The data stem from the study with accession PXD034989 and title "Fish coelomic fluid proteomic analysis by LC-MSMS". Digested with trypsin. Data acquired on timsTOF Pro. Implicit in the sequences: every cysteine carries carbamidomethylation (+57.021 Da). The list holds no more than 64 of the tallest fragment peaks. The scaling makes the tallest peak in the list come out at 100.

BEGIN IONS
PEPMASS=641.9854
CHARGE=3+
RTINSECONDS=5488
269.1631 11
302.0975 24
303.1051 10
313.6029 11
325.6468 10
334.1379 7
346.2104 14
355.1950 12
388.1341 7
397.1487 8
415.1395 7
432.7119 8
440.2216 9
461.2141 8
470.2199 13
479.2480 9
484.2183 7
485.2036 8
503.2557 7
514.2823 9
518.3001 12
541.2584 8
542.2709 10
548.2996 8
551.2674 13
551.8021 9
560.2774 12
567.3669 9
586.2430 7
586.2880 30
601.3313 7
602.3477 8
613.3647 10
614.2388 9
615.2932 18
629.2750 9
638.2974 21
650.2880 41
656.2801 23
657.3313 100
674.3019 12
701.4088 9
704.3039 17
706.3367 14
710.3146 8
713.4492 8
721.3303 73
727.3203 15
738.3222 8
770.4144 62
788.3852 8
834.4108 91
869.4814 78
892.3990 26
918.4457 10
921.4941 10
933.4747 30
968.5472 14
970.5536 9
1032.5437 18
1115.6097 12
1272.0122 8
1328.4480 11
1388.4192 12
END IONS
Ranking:
#1 DADASLTAFVVIAM[+15.9949]QEAR - very likely, 90%
Theoretical neutral mass: 1922.9408 Da
Error: -3.3 ppm
Matched intensity: 62%
Neutral mass: 1922.934 Da
Residues the ladder does not order: D1-D3, A4-T7, A8-F9, Q15-R18
Peak annotations:
m/z 503.26: y4
m/z 650.29: y5
m/z 325.65: y5²⁺
m/z 721.33: y6
m/z 834.41: y7
m/z 933.47: y8
m/z 1032.54: y9
m/z 302.10: b3
m/z 674.30: b7
m/z 892.40: b9
m/z 586.29: y5-CH4SO
m/z 657.33: y6-CH4SO
m/z 704.30: y6-NH3
m/z 770.41: y7-CH4SO
m/z 869.48: y8-CH4SO
m/z 968.55: y9-CH4SO
m/z 1115.61: y10-CH4SO
m/z 656.28: b7-H2O
m/z 727.32: b8-H2O
m/z 346.21: int(FVV)